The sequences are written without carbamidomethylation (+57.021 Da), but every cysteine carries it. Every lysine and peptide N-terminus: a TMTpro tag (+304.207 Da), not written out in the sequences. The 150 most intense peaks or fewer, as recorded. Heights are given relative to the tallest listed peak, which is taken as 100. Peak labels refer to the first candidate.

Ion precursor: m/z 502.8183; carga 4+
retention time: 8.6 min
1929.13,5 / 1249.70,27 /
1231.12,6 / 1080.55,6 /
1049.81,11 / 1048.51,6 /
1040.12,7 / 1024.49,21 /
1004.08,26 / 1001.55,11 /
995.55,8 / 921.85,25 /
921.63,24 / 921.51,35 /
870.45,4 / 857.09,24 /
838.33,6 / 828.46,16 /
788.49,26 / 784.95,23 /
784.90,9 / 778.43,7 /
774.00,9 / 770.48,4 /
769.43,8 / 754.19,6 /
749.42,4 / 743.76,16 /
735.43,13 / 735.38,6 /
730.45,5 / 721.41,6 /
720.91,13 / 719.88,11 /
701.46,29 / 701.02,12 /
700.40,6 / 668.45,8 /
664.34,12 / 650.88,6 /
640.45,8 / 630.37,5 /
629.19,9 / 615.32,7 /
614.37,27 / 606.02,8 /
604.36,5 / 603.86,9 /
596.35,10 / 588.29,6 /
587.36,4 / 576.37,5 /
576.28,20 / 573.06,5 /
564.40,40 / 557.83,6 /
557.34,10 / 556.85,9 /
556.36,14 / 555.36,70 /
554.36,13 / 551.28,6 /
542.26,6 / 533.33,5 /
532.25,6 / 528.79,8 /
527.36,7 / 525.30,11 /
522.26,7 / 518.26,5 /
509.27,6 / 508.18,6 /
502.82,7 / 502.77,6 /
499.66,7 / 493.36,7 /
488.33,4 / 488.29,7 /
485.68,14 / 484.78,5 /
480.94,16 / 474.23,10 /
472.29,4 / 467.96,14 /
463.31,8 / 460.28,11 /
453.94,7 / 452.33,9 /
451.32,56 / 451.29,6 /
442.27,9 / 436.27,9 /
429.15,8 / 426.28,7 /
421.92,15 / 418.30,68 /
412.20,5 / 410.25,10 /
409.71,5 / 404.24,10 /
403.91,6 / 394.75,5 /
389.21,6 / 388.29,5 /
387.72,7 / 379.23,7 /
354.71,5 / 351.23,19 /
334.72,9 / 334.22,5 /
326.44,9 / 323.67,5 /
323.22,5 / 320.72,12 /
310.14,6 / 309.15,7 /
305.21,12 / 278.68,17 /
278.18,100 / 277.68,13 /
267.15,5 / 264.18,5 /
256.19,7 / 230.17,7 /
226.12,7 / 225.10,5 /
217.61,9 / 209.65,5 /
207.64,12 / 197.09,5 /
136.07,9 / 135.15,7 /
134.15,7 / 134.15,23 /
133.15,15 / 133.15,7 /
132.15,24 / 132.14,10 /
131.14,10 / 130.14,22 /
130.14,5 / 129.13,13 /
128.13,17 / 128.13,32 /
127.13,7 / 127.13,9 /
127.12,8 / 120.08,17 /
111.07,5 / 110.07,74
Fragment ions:
- 451.32: y1
- 564.40: y2
- 701.46: y3
- 351.23: y3(2+)
- 788.49: y4
- 394.75: y4(2+)
- 451.29: y5(2+)
- 614.37: y8(2+)
- 418.30: b1
- 555.36: b2
- 278.18: b2(2+)
- 668.45: b3
- 334.72: b3(2+)
- 770.48: y4-H2O
- 527.36: a2
- 640.45: a3
- 502.82: precursor(4+)
- 664.34: int. PQTLSH
- 110.07: imm(H)
- 305.21: whole tag
- 127.12: tag reporter
- 127.13: tag reporter
- 127.13: tag reporter
- 128.13: tag reporter
- 128.13: tag reporter
- 129.13: tag reporter
- 130.14: tag reporter
- 130.14: tag reporter
- 131.14: tag reporter
- 132.14: tag reporter
- 132.15: tag reporter
- 133.15: tag reporter
- 133.15: tag reporter
- 134.15: tag reporter
- 134.15: tag reporter
- 135.15: tag reporter
- 111.07: imm(H) M+1
- 278.68: b2(2+) M+1
- 452.33: y1 M+1
- 556.36: b2 M+1
ID: LHLIPQTLSHLK (99%)
PTMs: only the fixed ones
Backbone bonds with an ion: 9 of 11
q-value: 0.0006
Residues whose order the peaks leave open: P5-T7

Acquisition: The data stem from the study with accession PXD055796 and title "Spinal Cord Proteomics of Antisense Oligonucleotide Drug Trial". The material is from Homo sapiens. Sample details: run type: fraction series; material: spinal cord tissue; extract: high-pH reversed-phase peptide fraction; fraction: 54. Peptides were generated by digestion with trypsin. Recorded with HCD fragmentation (instrument: Orbitrap Astral).